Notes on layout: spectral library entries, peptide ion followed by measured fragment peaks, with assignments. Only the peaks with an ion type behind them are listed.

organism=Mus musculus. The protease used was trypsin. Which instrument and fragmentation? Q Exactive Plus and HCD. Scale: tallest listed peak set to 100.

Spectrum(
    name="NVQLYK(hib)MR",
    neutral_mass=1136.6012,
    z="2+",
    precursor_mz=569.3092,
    mz=np.array([101.071,136.076,175.119,186.124,214.119,214.155,228.136,242.151,306.160,325.152,342.178,378.203,405.215,491.289,503.269,520.292,666.332,683.357,796.442,907.478,924.501]),
    relInt=np.array([15,13,20,100,19,6,4,5,13,4,15,7,4,4,7,17,5,54,58,21,95]),
    ion=["immonium Q","immonium Y","y1","a2","b2","internal-QL-CO","internal-VQ","internal-QL","y2","b3-NH3","b3","internal-YK(hib)","internal-QLY","internal-LYK(hib)","y3-NH3","y3","y4-NH3","y4","y5","y6-NH3","y6"]
)
Confidence in the match: 0.90

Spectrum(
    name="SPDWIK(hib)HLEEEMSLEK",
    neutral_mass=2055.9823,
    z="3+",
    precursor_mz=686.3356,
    mz=np.array([102.055,110.072,129.102,130.086,147.113,157.097,159.092,185.093,213.087,258.146,274.119,276.156,282.110,300.120,302.114,352.200,389.241,399.167,465.283,476.271,622.789,729.865,730.366,865.407,936.958,994.446,1107.524,1244.591,1458.715]),
    relInt=np.array([18,52,49,30,59,100,28,47,56,37,29,35,16,54,46,32,18,25,19,26,34,29,30,18,22,45,40,39,21]),
    ion=["immonium E","immonium H","y1-H2O","y1-NH3","y1","a2","immonium W","b2","internal-PD","y2-H2O","internal-DW-CO","y2","b3-H2O","b3","internal-DW","internal-K(hib)H","y3","internal-PDW","internal-IK(hib)H","y4","y10 2+","y11 2+","y11 2+ isotope","y7","y14 2+","y8","y9","y10","y11"]
)
Confidence in the match: 0.90